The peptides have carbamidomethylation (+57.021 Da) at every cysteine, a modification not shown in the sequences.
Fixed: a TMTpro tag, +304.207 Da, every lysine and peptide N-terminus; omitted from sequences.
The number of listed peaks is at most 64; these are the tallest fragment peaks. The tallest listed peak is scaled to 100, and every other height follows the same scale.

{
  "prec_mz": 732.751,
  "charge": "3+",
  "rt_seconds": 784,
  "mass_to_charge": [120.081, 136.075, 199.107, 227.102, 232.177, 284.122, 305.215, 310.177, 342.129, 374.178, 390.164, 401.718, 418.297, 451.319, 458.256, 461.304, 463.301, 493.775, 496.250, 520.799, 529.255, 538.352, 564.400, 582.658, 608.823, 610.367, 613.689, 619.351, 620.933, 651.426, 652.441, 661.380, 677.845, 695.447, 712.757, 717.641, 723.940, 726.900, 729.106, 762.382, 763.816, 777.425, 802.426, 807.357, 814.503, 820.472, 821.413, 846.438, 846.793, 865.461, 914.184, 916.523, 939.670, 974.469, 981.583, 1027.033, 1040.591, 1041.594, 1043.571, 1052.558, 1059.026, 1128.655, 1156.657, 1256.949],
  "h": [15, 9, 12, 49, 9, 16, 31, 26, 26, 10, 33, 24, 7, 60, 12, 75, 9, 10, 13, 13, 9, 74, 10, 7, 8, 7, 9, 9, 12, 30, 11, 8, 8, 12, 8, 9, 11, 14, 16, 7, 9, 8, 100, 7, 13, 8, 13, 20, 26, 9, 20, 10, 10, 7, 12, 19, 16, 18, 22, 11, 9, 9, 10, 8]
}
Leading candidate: GVPEDLAGLPEYLSK 0.99
Calculated monoisotopic mass: 2195.2335 Da
Intensity explained: 47%
Bond coverage: 8 of 14
Species: Homo sapiens
Order not shown by the fragments: G1-V2, P3-D5, L6-G8, P10-E11
Fragment matches:
451.319 y1
538.352 y2
651.426 y3
814.503 y4
1040.591 y6
520.799 y6(2+)
461.304 b2
802.426 b5
1043.571 b8
1156.657 b9
1128.655 a9
342.129 int. PED
390.164 int. PEY
136.075 imm(Y)
305.215 cleaved tag
1041.594 y6 M+1

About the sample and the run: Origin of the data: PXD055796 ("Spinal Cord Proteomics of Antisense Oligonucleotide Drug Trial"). The sample material stems from Homo sapiens. Recorded for this sample: run type: fraction series; material: spinal cord tissue; extract: high-pH reversed-phase peptide fraction; fraction: 86. The peptides result from digestion with trypsin. Acquired on Orbitrap Astral with HCD.